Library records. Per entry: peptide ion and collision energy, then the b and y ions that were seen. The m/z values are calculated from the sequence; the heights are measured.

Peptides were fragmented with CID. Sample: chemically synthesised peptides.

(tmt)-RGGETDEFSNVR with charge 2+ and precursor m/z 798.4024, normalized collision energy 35
274.19 [30] (y(2)+)
376.19 [30] (y(6)++)
386.27 [70] (b(1)+)
388.23 [20] (y(3)+)
423.22 [60] (b(6)++)
433.70 [10] (y(7)++)
443.29 [20] (b(2)+)
475.26 [30] (y(4)+)
487.74 [20] (b(7)++)
500.31 [20] (b(3)+)
561.27 [30] (b(8)++)
604.79 [40] (b(9)++)
605.77 [40] (y(11)++)
622.33 [280] (y(5)+)
629.36 [170] (b(4)+)
661.81 [210] (b(10)++)
711.35 [150] (b(11)++)
730.40 [50] (b(5)+)
751.37 [990] (y(6)+)
845.43 [1000] (b(6)+)
866.40 [30] (y(7)+)
967.45 [180] (y(8)+)
974.47 [120] (b(7)+)
1096.49 [10] (y(9)+)
1121.54 [40] (b(8)+)
1153.51 [30] (y(10)+)
1208.57 [10] (b(9)+)
1210.53 [280] (y(11)+)
1322.62 [80] (b(10)+)
1421.69 [150] (b(11)+)

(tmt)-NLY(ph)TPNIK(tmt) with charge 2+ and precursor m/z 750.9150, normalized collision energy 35
344.21 [280] (b(1)+)
376.28 [530] (y(1)+)
457.30 [200] (b(2)+)
489.36 [310] (y(2)+)
603.40 [50] (y(3)+)
700.46 [1000] (y(4)+)
801.50 [570] (y(5)+)
1012.47 [310] (b(6)+)
1044.53 [240] (y(6)+)
1125.55 [390] (b(7)+)
1157.62 [260] (y(7)+)

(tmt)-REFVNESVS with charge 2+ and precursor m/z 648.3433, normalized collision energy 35
381.23 [10] (b(4)++)
386.27 [30] (b(1)+)
438.25 [110] (b(5)++)
502.77 [390] (b(6)++)
515.31 [60] (b(2)+)
546.29 [1000] (b(7)++)
595.82 [630] (b(8)++)
634.30 [30] (y(6)+)
662.38 [10] (b(3)+)
761.45 [50] (b(4)+)
875.49 [40] (b(5)+)
1004.54 [50] (b(6)+)
1091.57 [100] (b(7)+)